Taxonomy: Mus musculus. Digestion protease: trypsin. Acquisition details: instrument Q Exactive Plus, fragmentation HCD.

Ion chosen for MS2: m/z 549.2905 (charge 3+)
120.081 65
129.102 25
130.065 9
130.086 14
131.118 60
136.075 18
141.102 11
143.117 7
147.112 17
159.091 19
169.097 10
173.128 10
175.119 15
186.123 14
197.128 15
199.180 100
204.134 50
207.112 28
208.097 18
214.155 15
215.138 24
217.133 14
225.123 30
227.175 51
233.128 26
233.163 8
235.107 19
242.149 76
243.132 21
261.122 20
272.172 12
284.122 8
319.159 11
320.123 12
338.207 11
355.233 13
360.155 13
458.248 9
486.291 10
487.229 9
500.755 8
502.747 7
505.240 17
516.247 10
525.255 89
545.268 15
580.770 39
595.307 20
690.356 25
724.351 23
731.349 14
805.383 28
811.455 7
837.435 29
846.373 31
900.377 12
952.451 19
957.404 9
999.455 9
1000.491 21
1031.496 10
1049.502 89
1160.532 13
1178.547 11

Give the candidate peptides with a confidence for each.
LQLLEPFDK[+57.0215]WDGK (confidence 90%)

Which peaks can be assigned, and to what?
mz,ion
120.081,Imm-F
129.102,y1-H2O
130.086,y1-NH3
147.112,y1
159.091,Imm-W
186.123,y2-H2O
199.180,LL-CO internal
204.134,y2
214.155,a2
215.138,LE-CO internal
225.123,b2-NH3
227.175,LL internal
242.149,b2
243.132,LE internal
319.159,y3
338.207,b3-NH3
355.233,b3
360.155,PFD internal
487.229,y4-H2O
505.240,y4
516.247,y8-H2O++
525.255,y8++
545.268,PFDK[+57.0215] internal
580.770,y9-H2O++
690.356,y5
731.349,PFDK[+57.0215]W internal
805.383,y6
846.373,PFDK[+57.0215]WD internal
952.451,y7
1031.496,y8-H2O
1049.502,y8
1160.532,y9-H2O
1178.547,y9